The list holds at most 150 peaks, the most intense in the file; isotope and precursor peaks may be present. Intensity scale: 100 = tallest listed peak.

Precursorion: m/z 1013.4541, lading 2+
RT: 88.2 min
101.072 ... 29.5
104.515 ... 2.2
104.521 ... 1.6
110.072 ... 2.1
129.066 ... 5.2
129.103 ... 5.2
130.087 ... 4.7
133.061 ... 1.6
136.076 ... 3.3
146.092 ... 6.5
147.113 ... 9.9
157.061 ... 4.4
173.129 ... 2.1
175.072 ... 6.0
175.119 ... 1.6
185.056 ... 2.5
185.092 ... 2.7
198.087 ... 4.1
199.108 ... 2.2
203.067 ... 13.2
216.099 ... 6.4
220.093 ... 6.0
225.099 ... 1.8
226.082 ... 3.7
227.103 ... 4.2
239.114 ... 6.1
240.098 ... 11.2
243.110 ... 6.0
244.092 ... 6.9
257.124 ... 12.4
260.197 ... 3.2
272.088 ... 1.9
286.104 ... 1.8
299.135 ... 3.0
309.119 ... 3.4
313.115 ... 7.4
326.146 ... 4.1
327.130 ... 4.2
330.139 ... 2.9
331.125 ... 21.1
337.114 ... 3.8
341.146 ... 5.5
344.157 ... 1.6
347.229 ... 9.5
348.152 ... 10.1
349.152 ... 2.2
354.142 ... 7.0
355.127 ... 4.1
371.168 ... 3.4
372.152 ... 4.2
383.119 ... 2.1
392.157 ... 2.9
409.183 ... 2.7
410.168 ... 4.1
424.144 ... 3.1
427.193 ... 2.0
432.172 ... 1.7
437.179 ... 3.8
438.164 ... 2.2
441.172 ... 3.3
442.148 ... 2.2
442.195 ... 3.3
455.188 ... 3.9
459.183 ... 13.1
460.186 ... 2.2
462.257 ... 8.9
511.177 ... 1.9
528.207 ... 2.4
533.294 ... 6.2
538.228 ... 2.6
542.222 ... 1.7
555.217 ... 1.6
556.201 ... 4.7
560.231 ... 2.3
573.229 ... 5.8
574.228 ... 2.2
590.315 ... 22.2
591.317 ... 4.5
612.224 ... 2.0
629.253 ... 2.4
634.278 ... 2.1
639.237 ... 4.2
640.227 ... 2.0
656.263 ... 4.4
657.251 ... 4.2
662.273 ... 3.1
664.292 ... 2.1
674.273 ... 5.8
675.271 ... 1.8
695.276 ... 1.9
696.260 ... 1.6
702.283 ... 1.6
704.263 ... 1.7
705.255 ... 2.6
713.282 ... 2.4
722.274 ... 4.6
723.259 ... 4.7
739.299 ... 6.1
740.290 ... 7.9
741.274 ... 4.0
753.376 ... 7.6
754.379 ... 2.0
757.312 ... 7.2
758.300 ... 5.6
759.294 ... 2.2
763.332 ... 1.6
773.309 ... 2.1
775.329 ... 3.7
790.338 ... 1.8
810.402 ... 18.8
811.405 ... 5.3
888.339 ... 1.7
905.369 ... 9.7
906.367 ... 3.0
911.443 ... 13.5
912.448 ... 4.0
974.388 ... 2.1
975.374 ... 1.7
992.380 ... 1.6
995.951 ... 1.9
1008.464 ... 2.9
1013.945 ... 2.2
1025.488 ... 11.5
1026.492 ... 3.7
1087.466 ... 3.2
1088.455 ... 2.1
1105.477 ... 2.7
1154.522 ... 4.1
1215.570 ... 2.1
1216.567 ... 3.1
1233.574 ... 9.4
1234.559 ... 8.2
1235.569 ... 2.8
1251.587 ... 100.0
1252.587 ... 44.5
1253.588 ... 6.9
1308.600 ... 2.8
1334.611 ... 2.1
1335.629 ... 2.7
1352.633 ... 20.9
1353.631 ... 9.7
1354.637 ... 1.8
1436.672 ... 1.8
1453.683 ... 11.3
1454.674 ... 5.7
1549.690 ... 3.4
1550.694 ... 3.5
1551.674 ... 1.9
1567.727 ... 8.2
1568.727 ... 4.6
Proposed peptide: SDQQNTTPENTGYGADSIK
Est. probability: 99%
Modifications: none | Formula: C82H128N24O36 | Calculated monoisotopic mass: 2024.8923 Da | Matched intensity: 70% | Cleavages seen: 16 of 18 | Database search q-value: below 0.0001 | Measured neutral mass: 2024.894 Da | Order not fixed by the main ion series: S1-D2, P8-E9
Fragment matches: 147.113 y1, 260.197 y2, 347.229 y3, 462.257 y4, 533.294 y5, 590.315 y6, 753.376 y7, 810.402 y8, 911.443 y9, 1025.488 y10, 1251.587 y12, 1352.633 y13, 1453.683 y14, 1567.727 y15, 203.067 b2, 331.125 b3, 459.183 b4, 573.229 b5, 674.273 b6, 775.329 b7, 129.103 y1-H2O, 130.087 y1-NH3, 1008.464 y10-NH3, 1233.574 y12-H2O, 1234.559 y12-NH3, 185.056 b2-H2O, 313.115 b3-H2O, 441.172 b4-H2O, 555.217 b5-H2O, 556.201 b5-NH3, 656.263 b6-H2O, 657.251 b6-NH3, 757.312 b7-H2O, 758.300 b7-NH3, 175.072 a2, 129.066 internal-GA, 198.087 internal-NT-H2O, 199.108 internal-TP, 216.099 internal-NT, 227.103 internal-PE, 243.110 internal-QN, 244.092 internal-DQ, 257.124 internal-QQ, 326.146 internal-QNT-H2O, 341.146 internal-PEN, 344.157 internal-QNT, 349.152 internal-GYGA, 371.168 internal-QQN, 372.152 internal-DQQ, 442.195 internal-TPEN, 101.072 immonium Q, 136.076 immonium Y, 460.186 b4 isotope, 574.228 b5 isotope, 591.317 y6 isotope, 675.271 b6 isotope, 754.379 y7 isotope, 811.405 y8 isotope, 912.448 y9 isotope, 1026.492 y10 isotope, 1235.569 y12-NH3 isotope, 1252.587 y12 isotope, 1253.588 y12 2nd isotope, 1353.631 y13 isotope, 1354.637 y13 2nd isotope, 1454.674 y14 isotope, 1568.727 y15 isotope

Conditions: Sample: Bordetella bronchiseptica. The study examines how Bordetella species cope with copper excess. Bacteria grown in Stainer-Scholte medium with or without 2 mM CuSO4 were analysed by shotgun proteomics of soluble and insoluble fractions to find copper-induced proteins. Experimental condition: material: cells; medium: Stainer-Scholte medium. Proteins were cut into peptides with trypsin. The instrument used was Q Exactive.